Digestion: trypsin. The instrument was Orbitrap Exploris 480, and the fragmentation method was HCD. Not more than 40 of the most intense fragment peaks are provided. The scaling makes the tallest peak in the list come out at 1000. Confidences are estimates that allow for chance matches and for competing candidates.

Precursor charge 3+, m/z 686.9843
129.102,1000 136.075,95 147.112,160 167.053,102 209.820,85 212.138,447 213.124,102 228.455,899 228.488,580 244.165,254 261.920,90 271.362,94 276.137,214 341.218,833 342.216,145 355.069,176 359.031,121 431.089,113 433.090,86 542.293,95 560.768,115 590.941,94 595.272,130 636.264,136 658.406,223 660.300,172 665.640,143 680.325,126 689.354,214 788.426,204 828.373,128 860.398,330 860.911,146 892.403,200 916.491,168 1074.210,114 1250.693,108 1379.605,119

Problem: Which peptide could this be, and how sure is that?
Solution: {"KM(+15.99)PM(+15.99)ENENHQVFSNPPK": 0.99}

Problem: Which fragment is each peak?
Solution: y1 +K 147.112 | y2 +P 244.165 | y3 +P 341.218 | y5 +SN 542.293 | y6 +F 689.354 | y7 +V 788.426 | y8 +Q 916.491 | y15 2+ 892.403 | y15 3+ 595.272 | b2 +KM(+15.99) 276.137 | b10 2+ 636.264 | y1-H2O 129.102 | b2-CH4SO 212.138